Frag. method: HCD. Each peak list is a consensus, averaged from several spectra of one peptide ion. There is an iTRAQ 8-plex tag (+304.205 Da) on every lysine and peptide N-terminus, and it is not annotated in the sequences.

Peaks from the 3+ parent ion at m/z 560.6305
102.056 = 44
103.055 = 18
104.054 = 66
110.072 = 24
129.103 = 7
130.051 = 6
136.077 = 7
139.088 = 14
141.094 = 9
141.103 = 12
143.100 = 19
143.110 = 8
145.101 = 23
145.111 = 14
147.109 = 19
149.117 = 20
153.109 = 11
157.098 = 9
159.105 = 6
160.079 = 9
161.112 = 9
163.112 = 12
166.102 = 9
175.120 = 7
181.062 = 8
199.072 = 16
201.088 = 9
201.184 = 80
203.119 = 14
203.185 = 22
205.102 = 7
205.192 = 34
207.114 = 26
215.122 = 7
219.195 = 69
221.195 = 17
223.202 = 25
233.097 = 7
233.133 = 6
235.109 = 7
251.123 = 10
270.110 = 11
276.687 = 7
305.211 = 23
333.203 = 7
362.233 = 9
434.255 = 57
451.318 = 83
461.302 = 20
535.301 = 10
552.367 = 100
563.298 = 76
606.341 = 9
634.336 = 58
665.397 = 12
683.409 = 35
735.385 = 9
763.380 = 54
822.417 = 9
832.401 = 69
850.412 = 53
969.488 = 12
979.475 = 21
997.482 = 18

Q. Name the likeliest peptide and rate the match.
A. EEAESFMTK
Confidence: 99%

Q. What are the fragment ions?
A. imm E 102.056, imm M 104.054, int EA 201.088, int MT-CO 205.102, int SF-CO 207.114, int MT 233.097, int SF 235.109, y2^2 276.687, cleaved tag 305.211, y3-H2O^2 333.203, b1 434.255, y1 451.318, a2 535.301, y2 552.367, b2 563.298, a3 606.341, b3 634.336, y3-H2O 665.397, y3 683.409, a4 735.385, b4 763.380, a5 822.417, b5-H2O 832.401, b5 850.412, a6 969.488, b6-H2O 979.475, b6 997.482

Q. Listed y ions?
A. y1, y2 and y3.

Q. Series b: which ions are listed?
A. b1, b2, b3, b4, b5 and b6.

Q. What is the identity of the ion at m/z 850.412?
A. m/z 850.412 is b5: the first 5 residues (EEAES), charge 1+.